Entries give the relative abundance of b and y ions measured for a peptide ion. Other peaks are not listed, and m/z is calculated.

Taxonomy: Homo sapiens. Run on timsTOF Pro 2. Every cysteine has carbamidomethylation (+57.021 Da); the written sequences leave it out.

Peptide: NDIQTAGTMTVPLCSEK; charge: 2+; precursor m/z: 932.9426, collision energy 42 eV
343.1612	25	b_3
363.1874	36	y_3
471.2198	27	b_4
523.2181	19	y_4
572.2675	42	b_5
643.3046	40	b_6
700.3260	25	b_7
733.3549	100	y_6
801.3737	17	b_8
832.4233	14	y_7
932.4142	28	b_9
933.4710	62	y_8
1033.4619	25	b_10
1064.5115	19	y_9
1165.5592	29	y_10
1222.5806	30	y_11
1229.5830	29	b_12
1293.6178	36	y_12
1394.6654	7	y_13
1522.7240	13	y_14

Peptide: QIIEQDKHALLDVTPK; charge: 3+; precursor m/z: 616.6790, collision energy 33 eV
242.1499	17	b_2
244.1656	68	y_2
345.2133	27	y_3
393.2420	20	y_7++
428.7606	20	y_8++
444.2816	24	y_4
484.2766	7	b_4
496.7616	40	b_8++
497.2900	96	y_9++
532.2802	23	b_9++
559.3086	40	y_5
561.3375	24	y_10++
588.8222	34	b_10++
612.3351	34	b_5
618.8510	21	y_11++
672.3926	50	y_6
682.8802	20	y_12++
702.8777	17	b_12++
727.3621	21	b_6
747.4016	100	y_13++
785.4767	60	y_7
802.9358	14	b_14++
803.9436	72	y_14++
856.5139	47	y_8
860.4856	15	y_15++
992.5160	16	b_8
993.5728	17	y_9
1121.6677	13	y_10
1236.6947	4	y_11
1364.7533	8	y_12

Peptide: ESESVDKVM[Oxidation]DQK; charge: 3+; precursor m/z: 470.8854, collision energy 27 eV
275.1714	80	y_2
382.7022	78	y_6++
390.1983	49	y_3
440.2157	47	y_7++
489.7499	51	y_8++
533.2659	81	y_9++
597.7872	73	y_10++
636.3021	41	y_5
641.3032	93	y_11++
764.3971	66	y_6
775.3469	51	b_7
879.4241	100	y_7

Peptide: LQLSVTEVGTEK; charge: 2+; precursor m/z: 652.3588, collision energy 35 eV
242.1499	100	b_2
355.2340	92	b_3
377.2031	40	y_3
434.2245	49	y_4
442.2660	72	b_4
533.2930	13	y_5
541.3344	49	b_5
662.3356	83	y_6
763.3832	40	y_7
771.4247	55	b_7
862.4517	37	y_8
949.4836	35	y_9
1062.5677	28	y_10

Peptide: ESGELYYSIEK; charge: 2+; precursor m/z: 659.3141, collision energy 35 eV
217.0819	75	b_2
403.1460	54	b_4
476.2715	88	y_4
516.2300	25	b_5
639.3348	100	y_5
679.2933	38	b_6
802.3981	76	y_6
842.3567	45	b_7
915.4822	48	y_7
1101.5463	21	y_9
1171.5154	20	b_10
1188.5782	27	y_10

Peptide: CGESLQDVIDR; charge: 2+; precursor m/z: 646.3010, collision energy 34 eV
290.1459	34	y_2
347.1020	100	b_3
403.2299	60	y_3
434.1340	79	b_4
502.2984	48	y_4
617.3253	72	y_5
745.3839	59	y_6
790.3036	28	b_7
858.4680	40	y_7
889.3720	46	b_8
945.5000	42	y_8
1002.4561	37	b_9
1074.5426	27	y_9
1131.5641	27	y_10

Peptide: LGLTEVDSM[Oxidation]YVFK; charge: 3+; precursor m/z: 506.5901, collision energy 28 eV
567.2628	67	y_9++
617.7866	50	y_10++
674.3287	62	y_11++
702.8394	95	y_12++
703.3484	100	y_5
1133.5183	45	y_9

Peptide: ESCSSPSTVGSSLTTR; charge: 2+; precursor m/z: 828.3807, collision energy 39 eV
377.1125	62	b_3
551.1766	89	b_5
664.3624	35	y_6
721.3839	79	y_7
820.4523	88	y_8
921.5000	47	y_9
935.3775	100	b_9
1008.5320	45	y_10
1079.4310	63	b_11
1105.5848	81	y_11

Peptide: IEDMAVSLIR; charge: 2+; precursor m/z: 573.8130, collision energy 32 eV
243.1339	41	b_2
358.1609	47	b_3
401.2871	43	y_3
488.3191	100	y_4
560.2385	58	b_5
587.3875	50	y_5
658.4246	35	y_6
789.4651	53	y_7
904.4921	97	y_8
1033.5347	31	y_9

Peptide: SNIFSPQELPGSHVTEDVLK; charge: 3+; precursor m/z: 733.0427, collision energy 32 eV
202.0822	35	b_2
315.1663	76	b_3
359.2653	25	y_3
462.2347	67	b_4
474.2922	23	y_4
549.2667	42	b_5
591.3117	34	y_11++
647.8537	29	y_12++
704.3825	26	y_6
776.4043	41	y_14++
824.9307	100	y_15++
862.4179	14	b_16++
868.4467	38	y_16++
941.9809	73	y_17++
998.5229	30	y_18++
1016.5048	5	b_9
1181.6161	26	y_11